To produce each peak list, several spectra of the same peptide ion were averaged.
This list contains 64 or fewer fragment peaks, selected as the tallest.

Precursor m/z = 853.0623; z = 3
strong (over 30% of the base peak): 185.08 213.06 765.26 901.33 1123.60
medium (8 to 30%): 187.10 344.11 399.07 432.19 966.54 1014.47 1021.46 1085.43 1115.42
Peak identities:
901.33  y7+
1014.47  y8+
1085.43  y9+
1123.60  y20++
213.06  b2+
185.08  a2+
399.07  a4+
Proposed peptide: LVVDEATNDDN[+0.9840]SVVALHPDTM[+15.9949]ER
Confidence: 30%
Lower-ranked matches: LVVDEATN[+0.9840]DDNSVVALHPDTM[+15.9949]ER 30%; other 40%

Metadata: The sample comes from Zea mays. Fragmentation was done with HCD. Expect fragment mass errors of up to 0.5 m/z.